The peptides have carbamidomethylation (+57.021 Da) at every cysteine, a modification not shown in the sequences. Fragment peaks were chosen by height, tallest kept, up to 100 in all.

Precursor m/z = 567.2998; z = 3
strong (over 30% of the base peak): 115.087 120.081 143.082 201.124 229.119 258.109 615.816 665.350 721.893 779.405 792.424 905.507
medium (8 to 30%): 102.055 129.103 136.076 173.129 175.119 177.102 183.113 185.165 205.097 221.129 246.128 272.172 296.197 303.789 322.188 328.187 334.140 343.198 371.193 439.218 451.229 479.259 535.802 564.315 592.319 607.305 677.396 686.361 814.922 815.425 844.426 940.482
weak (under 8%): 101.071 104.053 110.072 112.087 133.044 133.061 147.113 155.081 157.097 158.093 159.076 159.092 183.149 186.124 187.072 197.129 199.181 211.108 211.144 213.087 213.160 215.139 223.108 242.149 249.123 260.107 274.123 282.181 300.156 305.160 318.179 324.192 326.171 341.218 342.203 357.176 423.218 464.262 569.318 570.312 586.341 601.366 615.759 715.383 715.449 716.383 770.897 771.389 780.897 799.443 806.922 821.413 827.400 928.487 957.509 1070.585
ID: AADLVCLLEEASRPR
Certainty: 0.99
PTMs: only the fixed ones; Formula: C71H122N22O24S; Precursor mass error: +3.1 ppm; Neutral mass: 1698.878 Da; Termini: one end was not made by the enzyme; Order not fixed by the main ion series: A11-R13
What each peak is:
y10++: 615.816
y11++: 665.350
y13++: 779.405
b3: 258.109
internal-DL-CO: 201.124
a2: 115.087
b2: 143.082
internal-DL: 229.119
y12++: 721.893
y1: 175.119
y9++: 535.802
y14++ iso1: 815.425
internal-LV-CO: 185.165
y14++: 814.922
a4: 343.198
y8++: 479.259
y2: 272.172
b4: 371.193
y10-NH3++: 607.305
immonium E: 102.055
internal-DLV: 328.187
y7: 844.426
internal-CL-CO: 246.128
y8-NH3: 940.482
internal-ADL: 300.156
internal-VC: 260.107
y5: 586.341
y8: 957.509
y7-NH3: 827.400
internal-AD: 187.072
internal-AS: 159.076
internal-LV: 213.160
immonium C(cam): 133.044
y9: 1070.585
internal-CL: 274.123
y13-NH3++: 770.897
y6: 715.383
immonium R-NH3: 112.087
y1-NH3: 158.093
y5-NH3: 569.318

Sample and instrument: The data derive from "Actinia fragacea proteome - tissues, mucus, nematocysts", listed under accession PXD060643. The biological source of the sample is Actinia fragacea. Sample conditions: extract: SDT buffer protein extract, trypsin digest. Enzymatic digestion was performed using trypsin. MS instrument: Q Exactive HF | fragmentation: HCD.